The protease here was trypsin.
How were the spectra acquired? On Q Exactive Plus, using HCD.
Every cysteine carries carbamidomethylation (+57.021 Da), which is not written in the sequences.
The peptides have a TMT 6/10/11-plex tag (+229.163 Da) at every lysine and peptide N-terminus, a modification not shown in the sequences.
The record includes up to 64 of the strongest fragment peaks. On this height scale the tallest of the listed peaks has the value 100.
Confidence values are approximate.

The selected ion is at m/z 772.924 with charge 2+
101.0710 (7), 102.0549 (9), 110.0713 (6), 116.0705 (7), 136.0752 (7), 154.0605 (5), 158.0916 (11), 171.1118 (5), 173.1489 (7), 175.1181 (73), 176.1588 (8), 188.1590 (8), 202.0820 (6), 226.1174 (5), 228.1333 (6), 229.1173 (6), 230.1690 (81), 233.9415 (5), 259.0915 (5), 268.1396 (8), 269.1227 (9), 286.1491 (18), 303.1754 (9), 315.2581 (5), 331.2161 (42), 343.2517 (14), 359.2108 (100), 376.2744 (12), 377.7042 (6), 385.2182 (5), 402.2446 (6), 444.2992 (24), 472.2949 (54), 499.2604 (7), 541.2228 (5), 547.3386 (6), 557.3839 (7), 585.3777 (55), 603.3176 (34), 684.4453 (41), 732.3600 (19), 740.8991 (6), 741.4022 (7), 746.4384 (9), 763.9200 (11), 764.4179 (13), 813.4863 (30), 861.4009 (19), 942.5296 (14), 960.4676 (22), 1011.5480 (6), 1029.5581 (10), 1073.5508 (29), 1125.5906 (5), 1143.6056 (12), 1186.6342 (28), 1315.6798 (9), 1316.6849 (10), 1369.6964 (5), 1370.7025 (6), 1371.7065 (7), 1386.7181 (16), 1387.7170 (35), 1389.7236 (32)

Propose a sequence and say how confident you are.
EILVEESNVQR, probability 99%

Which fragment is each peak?
175.1181: y1
303.1754: y2
402.2446: y3
603.3176: y5
732.3600: y6
861.4009: y7
960.4676: y8
1073.5508: y9
1186.6342: y10
359.2108: b1
472.2949: b2
585.3777: b3
684.4453: b4
813.4863: b5
942.5296: b6
1029.5581: b7
1143.6056: b8
158.0916: y1-NH3
286.1491: y2-NH3
385.2182: y3-NH3
499.2604: y4-NH3
1011.5480: b7-H2O
1125.5906: b8-H2O
331.2161: a1
444.2992: a2
557.3839: a3
763.9200: precursor-H2O++
202.0820: internal-SN
228.1333: internal-VQ
229.1173: internal-VE
259.0915: internal-EE
101.0710: immonium Q
102.0549: immonium E
230.1690: whole tag
764.4179: precursor-H2O++ M+1

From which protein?
Serine/threonine-protein phosphatase 4 catalytic subunit (Ppp4c, P97470), residues 34 to 44.

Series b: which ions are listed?
b1, b2, b3, b4, b5, b6, b7 and b8.